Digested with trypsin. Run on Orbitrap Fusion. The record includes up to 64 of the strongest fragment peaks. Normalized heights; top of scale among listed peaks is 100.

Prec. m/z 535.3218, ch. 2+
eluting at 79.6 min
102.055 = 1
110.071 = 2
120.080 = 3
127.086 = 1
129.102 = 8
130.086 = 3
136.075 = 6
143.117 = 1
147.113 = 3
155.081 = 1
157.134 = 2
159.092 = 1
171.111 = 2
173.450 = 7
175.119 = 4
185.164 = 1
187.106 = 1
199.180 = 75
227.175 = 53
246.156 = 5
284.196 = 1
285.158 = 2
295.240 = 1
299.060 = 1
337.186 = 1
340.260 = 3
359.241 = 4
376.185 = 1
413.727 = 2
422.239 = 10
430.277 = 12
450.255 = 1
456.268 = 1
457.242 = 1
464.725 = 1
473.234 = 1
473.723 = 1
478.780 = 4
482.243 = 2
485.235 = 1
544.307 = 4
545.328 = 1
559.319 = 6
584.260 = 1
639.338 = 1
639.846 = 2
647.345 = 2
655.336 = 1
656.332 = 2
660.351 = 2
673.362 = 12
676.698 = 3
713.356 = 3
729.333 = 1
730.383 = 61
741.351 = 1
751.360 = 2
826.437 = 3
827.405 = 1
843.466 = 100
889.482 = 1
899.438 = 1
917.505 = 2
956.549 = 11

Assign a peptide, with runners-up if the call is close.
ILLGNEAIAR (confidence 99%)

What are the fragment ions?
- 175.12: y(1) +R
- 246.16: y(2) +A
- 359.24: y(3) +I
- 430.28: y(4) +A
- 559.32: y(5) +E
- 673.36: y(6) +N
- 337.19: y(6)++
- 730.38: y(7) +G
- 843.47: y(8) +L
- 422.24: y(8)++
- 956.55: y(9) +L
- 478.78: y(9)++
- 227.18: b(2) +IL
- 340.26: b(3) +L
- 656.33: y(6)-NH3
- 713.36: y(7)-NH3
- 826.44: y(8)-NH3
- 413.73: y(8)-NH3++
- 199.18: a(2)
- 143.12: LG-CO internal
- 171.11: LG internal
- 284.20: LLG internal
- 285.16: LGN internal
- 102.06: imm(E)

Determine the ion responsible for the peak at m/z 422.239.
Peak at m/z 422.239, assigned y(8)++: the last 8 residues (LGNEAIAR), charge 2+.

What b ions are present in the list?
b2 and b3.

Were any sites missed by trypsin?
Missed sites: 0.